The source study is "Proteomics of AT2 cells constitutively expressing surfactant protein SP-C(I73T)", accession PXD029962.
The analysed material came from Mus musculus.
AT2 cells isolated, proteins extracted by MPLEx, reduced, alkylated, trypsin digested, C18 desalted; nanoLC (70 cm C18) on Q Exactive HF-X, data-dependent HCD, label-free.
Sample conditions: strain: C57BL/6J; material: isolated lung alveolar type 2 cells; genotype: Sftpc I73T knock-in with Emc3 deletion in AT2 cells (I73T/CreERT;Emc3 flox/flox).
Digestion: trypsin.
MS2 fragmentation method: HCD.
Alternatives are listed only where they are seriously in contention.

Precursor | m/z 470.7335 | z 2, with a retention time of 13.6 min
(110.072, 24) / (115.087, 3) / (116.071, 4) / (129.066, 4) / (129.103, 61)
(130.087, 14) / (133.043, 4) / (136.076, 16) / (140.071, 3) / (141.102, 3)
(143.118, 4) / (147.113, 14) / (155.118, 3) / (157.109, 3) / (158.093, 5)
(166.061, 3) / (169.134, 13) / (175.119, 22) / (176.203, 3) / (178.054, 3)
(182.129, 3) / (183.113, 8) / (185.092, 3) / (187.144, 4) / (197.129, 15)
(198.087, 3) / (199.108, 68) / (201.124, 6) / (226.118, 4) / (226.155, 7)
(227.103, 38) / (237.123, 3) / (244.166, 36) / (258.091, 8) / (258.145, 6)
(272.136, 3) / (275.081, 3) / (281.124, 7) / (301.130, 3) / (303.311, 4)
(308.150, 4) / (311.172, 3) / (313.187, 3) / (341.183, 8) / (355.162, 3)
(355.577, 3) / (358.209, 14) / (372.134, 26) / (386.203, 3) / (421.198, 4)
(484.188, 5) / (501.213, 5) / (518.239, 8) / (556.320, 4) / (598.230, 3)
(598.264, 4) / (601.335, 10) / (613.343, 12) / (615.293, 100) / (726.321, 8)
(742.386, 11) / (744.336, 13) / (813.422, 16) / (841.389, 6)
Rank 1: VPEPC[Carbamidomethyl]NPK, probability 99%
Modified residues: carbamidomethylation on C5; Molecular formula: C40H65N11O13S; Monoisotopic mass: 939.4484 Da; Intensity explained: 52%; Cleavages seen: 7 of 7; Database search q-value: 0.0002; Source protein: Cornifin-A (Sprr1a, Q62266); Organism: Mus musculus; Order not fixed by the main ion series: none
Fragment ions: y1-18 = 129.103 | y1-17 = 130.087 | C(cam) immonium = 133.043 | y1 = 147.113 | a2 = 169.134 | b2 = 197.129 | y2-18 = 226.155 | y2 = 244.166 | y5^2 = 308.150 | y3-17 = 341.183 | y3 = 358.209 | internal PC[Carbamidomethyl]N = 372.134 | y7^2 = 421.198 | internal PEPC[Carbamidomethyl] = 484.188 | y4-17 = 501.213 | y4 = 518.239 | internal PEPC[Carbamidomethyl]N = 598.230 | y5-17 = 598.264 | y5 = 615.293 | y6-18 = 726.321 | y6 = 744.336 | y7 = 841.389